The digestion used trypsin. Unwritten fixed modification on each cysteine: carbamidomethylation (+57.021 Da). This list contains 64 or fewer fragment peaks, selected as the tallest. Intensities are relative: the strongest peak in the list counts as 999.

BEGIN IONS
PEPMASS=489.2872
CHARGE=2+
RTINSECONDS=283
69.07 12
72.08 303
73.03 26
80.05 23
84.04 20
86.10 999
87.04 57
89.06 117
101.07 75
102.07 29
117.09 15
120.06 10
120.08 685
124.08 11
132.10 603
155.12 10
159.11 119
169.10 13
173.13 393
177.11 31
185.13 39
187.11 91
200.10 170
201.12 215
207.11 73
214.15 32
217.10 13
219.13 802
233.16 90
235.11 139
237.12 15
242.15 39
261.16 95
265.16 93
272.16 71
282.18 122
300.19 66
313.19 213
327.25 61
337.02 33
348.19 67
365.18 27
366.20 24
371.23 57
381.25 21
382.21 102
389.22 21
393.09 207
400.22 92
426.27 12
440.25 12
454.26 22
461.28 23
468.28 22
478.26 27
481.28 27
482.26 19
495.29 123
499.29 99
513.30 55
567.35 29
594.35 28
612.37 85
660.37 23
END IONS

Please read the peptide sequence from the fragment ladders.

Given a precursor m/z of 489.2872 and a charge of 2+, the neutral mass equals 976.560 Da.

y series | from C-terminus | start H2O + H+ (19.018):
y1 132.10: +113.08 = L/I
y2 219.13: +87.03 = S
y3 366.20: +147.07 = F
Gap from the last y ion to MH+: 611.37 = an unread stretch

b series, read from the N-terminus, starting from a proton (1.007):
b2 187.11: +186.10 = possibly S + V (order not shown)
b3 300.19: +113.08 = L/I
b4 371.23: +71.04 = A
b5 499.29: +128.06 = Q
b6 612.37: +113.08 = L/I
Last b -> MH+ - H2O (whole peptide): 347.19 = an unread stretch

Combined: [186.10]LAQLFSL. These steps give only the mass of each gap. L stands for leucine or isoleucine, which have the same mass.

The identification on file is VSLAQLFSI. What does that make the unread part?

- VS: calculated 186.100, observed 186.10
Peptide mass: 976.559 Da (calculated).

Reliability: firm, 99%
Explained peaks:
  132.10 y1
  219.13 y2
  366.20 y3
  187.11 b2
  300.19 b3
  371.23 b4
  499.29 b5
  612.37 b6
  201.12 y2-H2O
  348.19 y3-H2O
  461.28 y4-H2O
  660.37 y6-H2O
  169.10 b2-H2O
  282.18 b3-H2O
  481.28 b5-H2O
  482.26 b5-NH3
  159.11 a2
  185.13 int. LA
  200.10 int. AQ
  207.11 int. FS-CO
  214.15 int. QL-CO
  217.10 int. FS-H2O
  233.16 int. LF-CO
  235.11 int. FS
  242.15 int. QL
  261.16 int. LF
  272.16 int. SLA
  313.19 int. LAQ
  389.22 int. QLF
  400.22 int. SLAQ
  426.27 int. LAQL
  72.08 Imm-V
  84.04 Imm-Q-NH3
  86.10 Imm-L/I
  101.07 Imm-Q
  120.08 Imm-F